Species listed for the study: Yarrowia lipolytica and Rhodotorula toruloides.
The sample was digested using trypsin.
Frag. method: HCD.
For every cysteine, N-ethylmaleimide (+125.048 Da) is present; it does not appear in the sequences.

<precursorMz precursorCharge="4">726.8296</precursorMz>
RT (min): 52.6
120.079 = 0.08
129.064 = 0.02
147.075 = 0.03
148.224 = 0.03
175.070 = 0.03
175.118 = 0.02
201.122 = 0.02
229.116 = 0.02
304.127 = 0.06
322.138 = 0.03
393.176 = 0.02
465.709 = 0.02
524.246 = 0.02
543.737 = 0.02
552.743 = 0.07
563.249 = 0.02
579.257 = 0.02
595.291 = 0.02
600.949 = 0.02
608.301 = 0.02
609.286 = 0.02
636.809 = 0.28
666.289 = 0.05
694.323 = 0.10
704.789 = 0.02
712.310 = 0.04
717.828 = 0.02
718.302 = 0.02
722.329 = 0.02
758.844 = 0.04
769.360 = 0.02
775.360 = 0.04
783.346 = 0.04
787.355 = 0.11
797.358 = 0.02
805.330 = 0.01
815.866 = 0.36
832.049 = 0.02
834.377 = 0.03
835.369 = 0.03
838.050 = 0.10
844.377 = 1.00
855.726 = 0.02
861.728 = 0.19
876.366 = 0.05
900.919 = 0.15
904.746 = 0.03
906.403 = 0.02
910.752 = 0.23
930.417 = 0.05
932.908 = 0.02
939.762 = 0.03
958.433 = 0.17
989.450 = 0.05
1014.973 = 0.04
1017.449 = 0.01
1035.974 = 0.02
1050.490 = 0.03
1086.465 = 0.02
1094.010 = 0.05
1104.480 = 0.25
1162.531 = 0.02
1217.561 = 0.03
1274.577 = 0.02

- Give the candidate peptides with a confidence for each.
  SSFAGMHSALDLGGGEDGPRQPASSGMER (prob. 99%)

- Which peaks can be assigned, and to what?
  - 175.12: y1
- 579.26: y5
- 666.29: y6
- 834.38: y8
- 608.30: y11 2+
- 636.81: y12 2+
- 694.32: y13 2+
- 758.84: y14 2+
- 787.36: y15 2+
- 815.87: y16 2+
- 844.38: y17 2+
- 563.25: y17 3+
- 900.92: y18 2+
- 600.95: y18 3+
- 958.43: y19 2+
- 1014.97: y20 2+
- 1050.49: y21 2+
- 1094.01: y22 2+
- 1162.53: y23 2+
- 775.36: y23 3+
- 838.05: y25 3+
- 861.73: y26 3+
- 939.76: y28 3+
- 175.07: b2
- 322.14: b3
- 393.18: b4
- 718.30: b7
- 805.33: b8
- 876.37: b9
- 989.45: b10
- 1104.48: b11
- 552.74: b11 2+
- 1217.56: b12
- 609.29: b12 2+
- 1274.58: b13
- 1035.97: b21 2+
- 835.37: y17-H2O 2+
- 304.13: b3-H2O
- 1086.47: b11-H2O
- 543.74: b11-H2O 2+
- 147.08: a2
- 722.33: p-H2O 4+
- 129.06: int(AG)
- 201.12: int(LD-CO)
- 229.12: int(LD)
- 120.08: imm(F)